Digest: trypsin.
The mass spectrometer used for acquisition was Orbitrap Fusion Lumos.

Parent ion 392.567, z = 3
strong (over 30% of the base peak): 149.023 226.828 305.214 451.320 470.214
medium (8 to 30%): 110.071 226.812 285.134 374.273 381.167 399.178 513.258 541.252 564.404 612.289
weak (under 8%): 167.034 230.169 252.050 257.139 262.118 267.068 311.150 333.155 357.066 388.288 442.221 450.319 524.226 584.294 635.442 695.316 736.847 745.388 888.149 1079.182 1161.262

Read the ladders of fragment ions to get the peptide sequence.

Taking the precursor at m/z 392.567 with its charge of 3+, we get a neutral mass of 1174.679 Da.

With water plus a proton (19.018) as the starting point, the y ladder from the C-terminus reads:
y1 451.320: +432.302 = K(+304.21)
y2 564.404: +113.084 = L/I
y3 635.442: +71.038 = A
From the last y ion to the whole peptide (MH+): 540.24 = an unassigned stretch

From the N-terminus, the b series, with one proton (1.007) as its origin:
b2 285.134: +284.127 = a gap, perhaps F + H
b3 399.178: +114.044 = N
b4 470.214: +71.036 = A
b5 541.252: +71.038 = A
b6 612.289: +71.037 = A
Last b ion to whole peptide (MH+, less water): 545.39 = a gap, perhaps K(+304.21) + L/I

Result: <284.127>NAAALK(tmtpro), incomplete where a mass is shown. Read L as L or I.

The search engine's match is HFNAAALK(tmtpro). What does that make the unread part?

- HF: calculated 284.127, observed 284.127
Peptide mass: 1174.678 Da (calculated).

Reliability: 0.99
Fragment assignments:
110.071 H immonium
257.139 a2
262.118 internal FN
285.134 b2
305.214 cleaved tag
333.155 internal FNA
381.167 b3-H2O
399.178 b3
442.221 a4
451.320 y1
470.214 b4
513.258 a5
524.226 b5-NH3
541.252 b5
564.404 y2
584.294 a6
612.289 b6
635.442 y3